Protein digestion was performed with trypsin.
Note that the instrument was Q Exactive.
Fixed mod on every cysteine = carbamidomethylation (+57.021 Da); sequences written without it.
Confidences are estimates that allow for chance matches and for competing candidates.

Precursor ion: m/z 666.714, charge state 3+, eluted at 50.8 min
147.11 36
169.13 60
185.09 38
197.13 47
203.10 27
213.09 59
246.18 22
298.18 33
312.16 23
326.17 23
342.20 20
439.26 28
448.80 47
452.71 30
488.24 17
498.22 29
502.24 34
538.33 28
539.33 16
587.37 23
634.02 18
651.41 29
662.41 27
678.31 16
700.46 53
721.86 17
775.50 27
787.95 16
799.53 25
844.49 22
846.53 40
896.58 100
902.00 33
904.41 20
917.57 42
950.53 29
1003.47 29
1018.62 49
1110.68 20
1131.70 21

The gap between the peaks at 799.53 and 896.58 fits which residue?
The match is proline (P): gap 97.05, residue mass 97.05.

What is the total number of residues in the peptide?
Length: 18 residues.

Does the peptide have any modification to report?
No, nothing to report.

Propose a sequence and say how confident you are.
VPDIGDYKDVPVIEVLVK
Certainty: 99%

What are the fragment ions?
mz,ion
147.11,y1 +K
246.18,y2 +V
700.46,y6
799.53,y7 +V
896.58,y8 +P
448.80,y8²⁺
1110.68,y10 +DV
197.13,b2 +VP
312.16,b3 +D
1003.47,b9
502.24,b9²⁺
169.13,a2
185.09,internal PD-CO
213.09,internal PD
326.17,internal PDI
342.20,internal VIE
439.26,internal PVIE
498.22,internal PDIGD
651.41,internal PVIEVL
Looks chimeric with: TTLTAAITTVLTK [z=2] - b2 203.10, y6 662.41, y8 846.53, y9 917.57, y10 1018.62, y11 1131.70